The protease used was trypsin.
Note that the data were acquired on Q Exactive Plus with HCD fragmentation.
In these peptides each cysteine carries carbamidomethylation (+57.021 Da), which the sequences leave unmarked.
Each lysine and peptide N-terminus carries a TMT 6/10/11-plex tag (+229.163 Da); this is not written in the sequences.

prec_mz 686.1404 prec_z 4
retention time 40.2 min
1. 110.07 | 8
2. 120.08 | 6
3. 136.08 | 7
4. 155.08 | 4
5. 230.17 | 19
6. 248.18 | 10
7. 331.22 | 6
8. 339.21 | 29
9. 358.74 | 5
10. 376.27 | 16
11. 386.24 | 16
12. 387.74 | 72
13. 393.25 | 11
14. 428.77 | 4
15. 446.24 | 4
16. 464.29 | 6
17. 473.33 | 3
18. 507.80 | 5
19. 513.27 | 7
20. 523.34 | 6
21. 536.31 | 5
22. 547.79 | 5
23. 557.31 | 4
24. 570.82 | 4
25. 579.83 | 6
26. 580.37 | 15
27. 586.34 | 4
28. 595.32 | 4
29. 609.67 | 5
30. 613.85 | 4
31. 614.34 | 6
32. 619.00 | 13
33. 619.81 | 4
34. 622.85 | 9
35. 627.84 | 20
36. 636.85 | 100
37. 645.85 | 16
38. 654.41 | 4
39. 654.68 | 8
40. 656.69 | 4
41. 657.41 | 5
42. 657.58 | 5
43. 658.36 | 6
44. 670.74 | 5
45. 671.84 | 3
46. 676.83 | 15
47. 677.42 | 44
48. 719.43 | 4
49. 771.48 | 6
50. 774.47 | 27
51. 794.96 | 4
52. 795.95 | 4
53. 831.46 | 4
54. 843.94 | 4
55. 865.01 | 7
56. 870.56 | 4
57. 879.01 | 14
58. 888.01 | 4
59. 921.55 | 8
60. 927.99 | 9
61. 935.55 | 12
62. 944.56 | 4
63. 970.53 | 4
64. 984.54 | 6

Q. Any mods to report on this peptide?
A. Yes, it carries phosphorylation on S3.

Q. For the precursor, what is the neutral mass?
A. That works out to 2740.532 Da: (m/z − 1.00728) × 4.

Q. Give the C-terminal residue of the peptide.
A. Lysine, symbol K.

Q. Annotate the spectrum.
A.
376.27 → y1
523.34 → y2
580.37 → y3
677.42 → y4
339.21 → y4 2+
774.47 → y5
387.74 → y5 2+
843.94 → b11 2+
595.32 → b12 3+
927.99 → b13 2+
619.00 → b13 3+
984.54 → b14 2+
656.69 → b14 3+
771.48 → b3-H3PO4
386.24 → b3-H3PO4 2+
794.96 → b11-H3PO4 2+
879.01 → b13-H3PO4 2+
935.55 → b14-H3PO4 2+
155.08 → internal GP
120.08 → imm. F
230.17 → cleaved tag

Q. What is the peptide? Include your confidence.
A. DKS[Phospho]PERPPAIGPALPPGFK
Estimated confidence: firm

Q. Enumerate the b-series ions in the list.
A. b11, b12, b13 and b14.

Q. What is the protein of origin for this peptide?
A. GPALPP motifs-containing protein 1 (gpalpp1, Q6DBU2), residues 153 to 171.

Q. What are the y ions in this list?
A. y1, y2, y3, y4 and y5.